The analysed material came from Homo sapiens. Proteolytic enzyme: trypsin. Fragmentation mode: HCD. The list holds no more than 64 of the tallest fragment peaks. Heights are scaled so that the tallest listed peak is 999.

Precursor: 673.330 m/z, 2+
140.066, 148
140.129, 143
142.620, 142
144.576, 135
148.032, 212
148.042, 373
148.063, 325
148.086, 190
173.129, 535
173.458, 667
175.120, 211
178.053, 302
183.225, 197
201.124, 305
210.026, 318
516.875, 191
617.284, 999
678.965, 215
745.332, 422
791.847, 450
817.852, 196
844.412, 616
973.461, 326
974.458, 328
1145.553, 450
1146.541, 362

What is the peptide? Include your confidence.
#1 TVTAEVQPQC(+57.02)GR, probability 0.99

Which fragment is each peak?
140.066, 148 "?"
140.129, 143 "?"
142.620, 142 "?"
144.576, 135 "?"
148.032, 212 "?"
148.042, 373 "?"
148.063, 325 "?"
148.086, 190 "?"
173.129, 535 "a2"
173.458, 667 "?"
175.120, 211 "y1"
178.053, 302 "?"
183.225, 197 "?"
201.124, 305 "b2"
210.026, 318 "?"
516.875, 191 "?"
617.284, 999 "y5"
678.965, 215 "?"
745.332, 422 "y6"
791.847, 450 "?"
817.852, 196 "?"
844.412, 616 "y7"
973.461, 326 "y8"
974.458, 328 "y8 isotope"
1145.553, 450 "y10"
1146.541, 362 "?"

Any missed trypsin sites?
Zero.

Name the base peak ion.
m/z 617.284 corresponds to y5, i.e. the last 5 residues (PQCGR), charge 1+.

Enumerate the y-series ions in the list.
y1, y5, y6, y7, y8 and y10.